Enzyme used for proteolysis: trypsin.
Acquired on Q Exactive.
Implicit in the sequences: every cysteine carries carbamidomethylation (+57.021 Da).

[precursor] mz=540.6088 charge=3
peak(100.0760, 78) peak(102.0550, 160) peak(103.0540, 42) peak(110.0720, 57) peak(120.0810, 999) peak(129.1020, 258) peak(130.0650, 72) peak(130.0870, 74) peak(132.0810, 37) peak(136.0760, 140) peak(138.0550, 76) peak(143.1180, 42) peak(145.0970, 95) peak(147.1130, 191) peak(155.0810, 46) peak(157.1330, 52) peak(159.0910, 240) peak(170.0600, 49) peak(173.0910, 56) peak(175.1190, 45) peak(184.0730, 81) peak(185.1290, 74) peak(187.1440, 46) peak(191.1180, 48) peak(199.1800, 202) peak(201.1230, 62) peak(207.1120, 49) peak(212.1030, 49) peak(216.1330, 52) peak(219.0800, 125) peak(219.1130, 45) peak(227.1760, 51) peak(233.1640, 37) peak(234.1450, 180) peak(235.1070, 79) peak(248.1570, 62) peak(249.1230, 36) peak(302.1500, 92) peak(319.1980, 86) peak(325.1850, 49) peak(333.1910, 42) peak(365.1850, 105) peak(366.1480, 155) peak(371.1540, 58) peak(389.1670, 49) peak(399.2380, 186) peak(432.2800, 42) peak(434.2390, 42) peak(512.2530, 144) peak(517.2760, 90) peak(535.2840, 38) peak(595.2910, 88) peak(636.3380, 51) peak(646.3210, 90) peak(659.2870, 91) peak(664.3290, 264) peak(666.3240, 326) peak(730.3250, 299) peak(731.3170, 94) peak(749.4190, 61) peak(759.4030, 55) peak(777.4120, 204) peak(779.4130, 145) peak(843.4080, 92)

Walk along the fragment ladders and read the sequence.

The precursor ion at m/z 540.6088 carries charge 3+, so its neutral mass is 1618.805 Da.

The y series is read from the C-terminus and starts from water plus a proton (19.018):
y1 147.1130: +128.0952 = K
y2 234.1450: +87.0320 = S
y3 365.1850: +131.0400 = M
y4 512.2530: +147.0680 = F
y5 659.2870: +147.0340 = M(+15.99)
y6 730.3250: +71.0380 = A
y7 843.4080: +113.0830 = L/I
Last y -> MH+ (whole peptide): 776.40 = a gap that this step does not resolve

b series read N-terminus first; origin at a proton (1.007):
b? 434.2390: +433.2317 = a gap that this step does not resolve
b? 535.2840: +101.0450 = T
b? 664.3290: +129.0450 = E
b? 777.4120: +113.0830 = L/I

The steps fix <433.2317>TELLAM(+15.99)FMSK, where a mass stands for residues that they leave open. Mass does not tell L from I, so L stands for either.

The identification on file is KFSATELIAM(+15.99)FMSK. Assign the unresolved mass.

433.2317 = KFSA (calculated 433.233)
The peptide's calculated mass is 1618.810 Da.

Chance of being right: 0.99
Peak annotations: 147.1130 [y1]; 234.1450 [y2]; 365.1850 [y3]; 512.2530 [y4]; 659.2870 [y5]; 730.3250 [y6]; 843.4080 [y7]; 434.2390 [b4]; 535.2840 [b5]; 664.3290 [b6]; 777.4120 [b7]; 129.1020 [y1-H2O]; 130.0870 [y1-NH3]; 216.1330 [y2-H2O]; 595.2910 [y5-CH4SO]; 666.3240 [y6-CH4SO]; 779.4130 [y7-CH4SO]; 517.2760 [b5-H2O]; 646.3210 [b6-H2O]; 759.4030 [b7-H2O]; 636.3380 [a6]; 749.4190 [a7]; 145.0970 [internal-AT-CO]; 155.0810 [internal-AT-H2O]; 157.1330 [internal-IA-CO]; 173.0910 [internal-AT]; 185.1290 [internal-IA]; 199.1800 [internal-LI-CO]; 207.1120 [internal-FS-CO]; 219.0800 [internal-AM(+15.99)]; 227.1760 [internal-LI]; 235.1070 [internal-FS]; 366.1480 [internal-AM(+15.99)F]; 389.1670 [internal-SATE]; 102.0550 [Imm-E]; 120.0810 [Imm-F]